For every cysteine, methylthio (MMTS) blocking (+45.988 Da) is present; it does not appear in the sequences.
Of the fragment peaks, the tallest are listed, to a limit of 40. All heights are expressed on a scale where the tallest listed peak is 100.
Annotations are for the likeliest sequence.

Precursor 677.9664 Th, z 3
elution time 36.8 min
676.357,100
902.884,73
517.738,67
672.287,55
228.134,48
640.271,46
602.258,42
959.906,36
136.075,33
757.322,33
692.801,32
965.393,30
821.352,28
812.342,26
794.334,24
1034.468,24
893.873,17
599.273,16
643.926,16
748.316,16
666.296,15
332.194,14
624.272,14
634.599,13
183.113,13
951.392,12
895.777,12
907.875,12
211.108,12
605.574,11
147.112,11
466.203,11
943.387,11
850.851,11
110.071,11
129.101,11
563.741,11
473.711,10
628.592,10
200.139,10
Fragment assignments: 110.07 imm(H), 129.10 y1-H2O, 136.08 imm(Y), 147.11 y1, 200.14 a2, 211.11 b2-NH3, 228.13 b2, 332.19 y3, 466.20 y8 2+, 602.26 y15 3+, 624.27 y11 2+, 640.27 y16 3+, 672.29 parent-NH3 3+, 692.80 y12 2+, 748.32 y13-H2O 2+, 757.32 y13 2+, 794.33 y7, 812.34 y14-H2O 2+, 821.35 y14 2+, 850.85 b14 2+, 893.87 y15-H2O 2+, 902.88 y15 2+, 907.88 b15 2+, 943.39 b16 2+, 951.39 y16-NH3 2+, 959.91 y16 2+
Likeliest peptide: LNYQEHTNTHDMTDNAK (confident)
PTMs: none
Chemical formula: C83H126N26O32S
Calculated mass: 2030.8752 Da
Mass error: +1.1 ppm
Source protein: Endoribonuclease (HPBE_LOCUS12292, A0A183FVF8)
Organism: Heligmosomoides polygyrus
Observed mass: 2030.877 Da

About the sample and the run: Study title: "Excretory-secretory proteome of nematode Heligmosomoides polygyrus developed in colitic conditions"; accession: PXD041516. The sample originates from Heligmosomoides polygyrus bakeri. The proteins underwent trypsin digestion. Tandem mass spectra were obtained on LTQ Orbitrap Elite.